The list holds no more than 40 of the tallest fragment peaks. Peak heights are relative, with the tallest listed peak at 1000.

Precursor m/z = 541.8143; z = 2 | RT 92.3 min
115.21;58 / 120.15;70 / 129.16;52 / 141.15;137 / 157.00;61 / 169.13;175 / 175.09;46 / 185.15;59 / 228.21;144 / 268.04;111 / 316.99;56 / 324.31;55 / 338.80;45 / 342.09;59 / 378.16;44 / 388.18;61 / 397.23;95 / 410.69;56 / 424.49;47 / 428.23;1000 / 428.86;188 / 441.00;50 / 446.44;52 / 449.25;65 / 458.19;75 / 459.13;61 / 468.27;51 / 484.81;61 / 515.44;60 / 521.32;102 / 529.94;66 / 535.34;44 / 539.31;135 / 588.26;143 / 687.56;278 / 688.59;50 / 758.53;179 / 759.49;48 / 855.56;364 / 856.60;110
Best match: [+43.0058]-ALPAVEAALGK, probability 0.80
Observed mass: 1081.614 Da
Labelled peaks:
115.21;58 b1 / 120.15;70 n/a / 129.16;52 y1-H2O / 141.15;137 n/a / 157.00;61 n/a / 169.13;175 n/a / 175.09;46 n/a / 185.15;59 n/a / 228.21;144 b2 / 268.04;111 n/a / 316.99;56 n/a / 324.31;55 n/a / 338.80;45 n/a / 342.09;59 n/a / 378.16;44 b4-H2O / 388.18;61 y4 / 397.23;95 n/a / 410.69;56 n/a / 424.49;47 n/a / 428.23;1000 y9(2+) / 428.86;188 n/a / 441.00;50 n/a / 446.44;52 n/a / 449.25;65 n/a / 458.19;75 n/a / 459.13;61 n/a / 468.27;51 n/a / 484.81;61 y10(2+) / 515.44;60 n/a / 521.32;102 n/a / 529.94;66 n/a / 535.34;44 n/a / 539.31;135 n/a / 588.26;143 y6 / 687.56;278 y7 / 688.59;50 y7+i / 758.53;179 y8 / 759.49;48 y8+i / 855.56;364 y9 / 856.60;110 y9+i

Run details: The sample comes from Methylorubrum extorquens PA1. The sample: strain: PA1; material: bacterial cells; setting: in planta (Arabidopsis thaliana phyllosphere). Digestion enzyme: trypsin. Measured on Orbitrap Fusion (HCD). MS2 resolution: low (0.5 m/z tolerance).